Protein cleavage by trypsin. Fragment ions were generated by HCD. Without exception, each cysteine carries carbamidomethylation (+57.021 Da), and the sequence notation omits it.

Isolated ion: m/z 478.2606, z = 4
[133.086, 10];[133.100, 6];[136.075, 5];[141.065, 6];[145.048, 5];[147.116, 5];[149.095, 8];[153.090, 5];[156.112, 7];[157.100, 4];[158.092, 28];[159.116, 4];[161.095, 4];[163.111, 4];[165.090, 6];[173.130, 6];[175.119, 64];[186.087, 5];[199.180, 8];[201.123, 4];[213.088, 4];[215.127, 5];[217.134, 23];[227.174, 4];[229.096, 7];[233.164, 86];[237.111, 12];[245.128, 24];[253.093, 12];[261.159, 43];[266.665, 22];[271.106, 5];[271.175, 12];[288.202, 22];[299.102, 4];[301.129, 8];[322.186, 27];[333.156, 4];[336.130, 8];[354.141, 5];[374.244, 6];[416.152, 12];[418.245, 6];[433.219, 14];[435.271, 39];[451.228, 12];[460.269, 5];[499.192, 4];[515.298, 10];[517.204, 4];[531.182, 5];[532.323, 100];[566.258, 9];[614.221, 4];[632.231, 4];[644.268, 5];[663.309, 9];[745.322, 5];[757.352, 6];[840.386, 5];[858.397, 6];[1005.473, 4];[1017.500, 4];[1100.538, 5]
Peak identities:
175.119	y1 +R
288.202	y2 +L
435.271	y3 +F
532.323	y4 +P
266.665	y4^2
261.159	b2 +LF
374.244	b3 +I
1017.500	b8
158.092	y1-NH3
271.175	y2-NH3
418.245	y3-NH3
515.298	y4-NH3
1100.538	b9-H2O
233.164	a2
199.180	IL-CO internal
217.134	PF-CO internal
227.174	IL internal
245.128	PF internal
253.093	HD internal
301.129	YH internal
336.130	HDT-H2O internal
354.141	HDT internal
517.204	YHDT internal
531.182	DYHD internal
136.075	immonium Y
Call: LFILDYHDTFIPFLR
ID confidence: near certain, 99%
Modifications: none
Molecular formula: C95H136N20O22
Calculated monoisotopic mass: 1909.0138 Da
Mass error: -0.3 ppm
Matched intensity: 68%
Cleavages seen: 7 of 14
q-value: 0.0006
Stretches of unproven order: L1-F2, L4-D8, T9-I11